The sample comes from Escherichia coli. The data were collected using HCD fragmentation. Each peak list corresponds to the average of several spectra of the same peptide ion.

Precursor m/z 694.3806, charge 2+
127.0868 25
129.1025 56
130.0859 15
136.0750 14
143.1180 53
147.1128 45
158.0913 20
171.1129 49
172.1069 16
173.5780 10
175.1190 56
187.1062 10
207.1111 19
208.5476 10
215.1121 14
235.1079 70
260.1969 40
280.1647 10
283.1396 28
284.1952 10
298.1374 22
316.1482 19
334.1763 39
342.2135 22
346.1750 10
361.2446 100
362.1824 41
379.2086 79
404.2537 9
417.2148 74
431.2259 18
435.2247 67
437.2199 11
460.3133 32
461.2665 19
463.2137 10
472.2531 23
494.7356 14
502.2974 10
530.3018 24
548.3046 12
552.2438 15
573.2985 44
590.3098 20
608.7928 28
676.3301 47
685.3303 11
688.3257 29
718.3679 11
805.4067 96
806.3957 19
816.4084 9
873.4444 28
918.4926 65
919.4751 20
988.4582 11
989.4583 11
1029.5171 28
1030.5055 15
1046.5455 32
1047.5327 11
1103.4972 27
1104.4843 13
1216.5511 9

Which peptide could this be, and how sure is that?
VAK(+43.01)QLSQEGGSLK, near certain, 98%

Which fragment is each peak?
129.10 [y1-H2O], 130.09 [y1-NH3], 143.12 [a2], 147.11 [y1], 171.11 [b2], 260.20 [y2], 342.21 [b3], 404.25 [y4], 461.27 [y5], 590.31 [y6], 718.37 [y7], 805.41 [y8], 918.49 [y9], 1029.52 [y10-NH3], 1030.51 [y10-NH3 M+1], 1046.55 [y10], 1047.53 [y10 M+1]

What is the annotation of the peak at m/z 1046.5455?
You are looking at y10 at m/z 1046.5455, which corresponds to the last 10 residues (QLSQEGGSLK), charge 1+.

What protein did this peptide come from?
2-methylcitrate synthase (prpC, P31660), residues 290 to 302.

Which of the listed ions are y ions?
y1, y2, y4, y5, y6, y7, y8, y9 and y10.